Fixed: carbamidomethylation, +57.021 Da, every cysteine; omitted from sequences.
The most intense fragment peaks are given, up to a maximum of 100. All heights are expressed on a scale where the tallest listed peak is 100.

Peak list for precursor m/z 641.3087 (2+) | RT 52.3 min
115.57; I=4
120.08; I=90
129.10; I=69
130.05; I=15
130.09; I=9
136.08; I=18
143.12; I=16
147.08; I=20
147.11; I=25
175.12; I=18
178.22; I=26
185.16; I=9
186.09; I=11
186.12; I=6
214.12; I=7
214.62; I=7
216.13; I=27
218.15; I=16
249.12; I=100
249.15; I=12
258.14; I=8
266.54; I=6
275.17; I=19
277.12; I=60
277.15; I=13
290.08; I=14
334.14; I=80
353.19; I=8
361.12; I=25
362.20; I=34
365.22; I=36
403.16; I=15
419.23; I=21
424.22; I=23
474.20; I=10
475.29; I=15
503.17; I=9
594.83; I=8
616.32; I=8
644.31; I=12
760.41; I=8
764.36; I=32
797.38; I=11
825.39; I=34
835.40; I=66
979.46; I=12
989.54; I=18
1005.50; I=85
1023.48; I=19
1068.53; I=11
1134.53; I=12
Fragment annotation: 147.08 (y1 +Q) | 275.17 (y2 +K) | 362.20 (y3 +S) | 475.29 (y4 +I) | 764.36 (y6 +CE) | 835.40 (y7 +A) | 1005.50 (y9 +GI) | 277.12 (b2 +FE) | 334.14 (b3 +G) | 130.05 (y1-NH3) | 258.14 (y2-NH3) | 249.12 (a2) | 216.13 (internal SK) | 290.08 (internal CE) | 361.12 (internal ACE) | 403.16 (internal CEI) | 120.08 (immonium F)
Best match: FEGIACEISKQ, 0.99
Modifications: only the fixed ones
Elemental formula: C55H88N14O19S
Precursor error: -3.3 ppm
Share of listed intensity explained: 57%
Backbone bonds with an ion: 8 of 10
Taxon: Homo sapiens
Observed mass: 1280.603 Da
Order taken from the database: F1-E2, C6-E7

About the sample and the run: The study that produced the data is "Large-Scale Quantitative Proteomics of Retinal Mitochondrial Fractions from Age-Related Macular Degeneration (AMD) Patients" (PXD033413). Taxonomy: Homo sapiens. The sample: material: retinal pigment epithelium, organelle-enriched fraction; clinical group: early AMD (Minnesota Grading System stage 2). The protein sample was treated with trypsin for digestion. The instrument used was Orbitrap Fusion Lumos.